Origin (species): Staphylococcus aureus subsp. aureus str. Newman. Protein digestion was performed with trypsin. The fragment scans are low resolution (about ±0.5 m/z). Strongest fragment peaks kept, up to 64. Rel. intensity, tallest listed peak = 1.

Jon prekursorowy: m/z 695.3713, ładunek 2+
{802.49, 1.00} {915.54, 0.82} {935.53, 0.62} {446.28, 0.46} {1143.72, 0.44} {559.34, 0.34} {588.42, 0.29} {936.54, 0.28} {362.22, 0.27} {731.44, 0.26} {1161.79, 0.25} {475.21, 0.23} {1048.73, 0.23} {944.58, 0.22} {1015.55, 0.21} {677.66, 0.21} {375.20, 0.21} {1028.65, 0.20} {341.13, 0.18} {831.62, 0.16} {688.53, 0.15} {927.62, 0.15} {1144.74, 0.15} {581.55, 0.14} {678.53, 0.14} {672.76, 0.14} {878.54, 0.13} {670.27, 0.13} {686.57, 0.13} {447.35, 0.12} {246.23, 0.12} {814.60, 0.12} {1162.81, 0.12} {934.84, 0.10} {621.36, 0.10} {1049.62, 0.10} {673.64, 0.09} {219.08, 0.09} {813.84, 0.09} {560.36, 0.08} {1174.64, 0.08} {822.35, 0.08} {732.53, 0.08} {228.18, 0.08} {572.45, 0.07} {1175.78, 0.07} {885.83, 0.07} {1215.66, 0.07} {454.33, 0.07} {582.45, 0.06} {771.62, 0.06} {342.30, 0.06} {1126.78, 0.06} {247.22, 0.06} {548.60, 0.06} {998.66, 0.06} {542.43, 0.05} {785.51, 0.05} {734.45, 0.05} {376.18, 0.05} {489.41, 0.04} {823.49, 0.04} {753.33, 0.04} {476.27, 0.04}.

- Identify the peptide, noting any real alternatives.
  - VFDILNEIAEAR: 99%

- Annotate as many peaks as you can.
  802.49,y7
915.54,y8
446.28,y4
1143.72,y10
559.34,y5
588.42,b5
362.22,b3
475.21,b4
944.58,b8
1015.55,b9
375.20,y3
1028.65,y9
831.62,b7
688.53,y6
927.62,b8-NH3
686.57,precursor-H2O++
246.23,y2
219.08,a2
228.18,y2-H2O
572.45,y10++
1215.66,b11
247.22,b2
998.66,b9-NH3
542.43,y5-NH3
785.51,y7-NH3
376.18,y3 M+1
476.27,b4 M+1